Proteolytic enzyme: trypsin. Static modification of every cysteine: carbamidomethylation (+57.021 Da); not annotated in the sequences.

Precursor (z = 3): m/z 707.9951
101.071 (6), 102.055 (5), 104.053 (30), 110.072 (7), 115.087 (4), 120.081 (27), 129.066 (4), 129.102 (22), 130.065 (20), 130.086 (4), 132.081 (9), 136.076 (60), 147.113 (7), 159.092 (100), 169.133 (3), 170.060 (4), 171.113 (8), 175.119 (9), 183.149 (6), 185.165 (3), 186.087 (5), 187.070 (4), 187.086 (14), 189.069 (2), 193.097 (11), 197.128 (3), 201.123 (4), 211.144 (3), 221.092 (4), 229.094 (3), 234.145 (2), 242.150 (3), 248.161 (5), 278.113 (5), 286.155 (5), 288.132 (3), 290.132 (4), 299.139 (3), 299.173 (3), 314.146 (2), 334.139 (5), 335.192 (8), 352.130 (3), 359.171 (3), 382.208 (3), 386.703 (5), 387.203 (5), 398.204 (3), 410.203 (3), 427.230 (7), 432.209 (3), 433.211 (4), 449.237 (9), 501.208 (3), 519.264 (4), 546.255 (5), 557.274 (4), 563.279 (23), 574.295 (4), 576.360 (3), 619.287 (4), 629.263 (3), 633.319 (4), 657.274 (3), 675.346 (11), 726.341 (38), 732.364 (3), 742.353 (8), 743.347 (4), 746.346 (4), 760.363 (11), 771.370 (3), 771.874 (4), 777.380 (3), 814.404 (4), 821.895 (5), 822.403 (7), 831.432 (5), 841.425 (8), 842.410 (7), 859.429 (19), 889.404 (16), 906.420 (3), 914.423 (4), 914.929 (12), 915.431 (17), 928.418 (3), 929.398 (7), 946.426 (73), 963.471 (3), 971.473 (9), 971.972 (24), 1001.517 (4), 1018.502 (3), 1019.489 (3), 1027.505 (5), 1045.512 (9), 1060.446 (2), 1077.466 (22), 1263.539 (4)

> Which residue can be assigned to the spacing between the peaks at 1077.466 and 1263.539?
It works out to 186.073, which fits tryptophan (W) (residue mass 186.079).

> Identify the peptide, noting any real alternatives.
LGAGQFGEVWMGYYNNSTK - 99%

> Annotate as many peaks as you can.
147.113 y(1) | 248.161 y(2) | 335.192 y(3) | 449.237 y(4) | 563.279 y(5) | 726.341 y(6) | 889.404 y(7) | 946.426 y(8) | 1077.466 y(9) | 1263.539 y(10) | 171.113 b(2) | 242.150 b(3) | 299.173 b(4) | 427.230 b(5) | 574.295 b(6) | 760.363 b(8) | 859.429 b(9) | 1045.512 b(10) | 129.102 y(1)-H2O | 130.086 y(1)-NH3 | 432.209 y(4)-NH3 | 546.255 y(5)-NH3 | 928.418 y(8)-H2O | 929.398 y(8)-NH3 | 1060.446 y(9)-NH3 | 410.203 b(5)-NH3 | 557.274 b(6)-NH3 | 742.353 b(8)-H2O | 841.425 b(9)-H2O | 842.410 b(9)-NH3 | 1027.505 b(10)-H2O | 732.364 a(8) | 831.432 a(9) | 129.066 internal GA | 186.087 internal GQ | 187.070 internal GE | 189.069 internal MG | 193.097 internal GY-CO | 221.092 internal GY | 229.094 internal NN | 278.113 internal YN | 286.155 internal VW | 314.146 internal GAGQ | 334.139 internal FGE | 352.130 internal MGY | 433.211 internal FGEV | 101.071 imm Q | 102.055 imm E | 104.053 imm M | 120.081 imm F | 136.076 imm Y

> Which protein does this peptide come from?
Tyrosine-protein kinase Lyn (Lyn, P25911), residues 253 to 271.

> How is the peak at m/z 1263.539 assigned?
The peak at m/z 1263.539 is y(10): the last 10 residues (WMGYYNNSTK), charge 1+.

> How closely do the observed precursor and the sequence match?
We calculate m/z 707.9948, so the error is +0.4 ppm.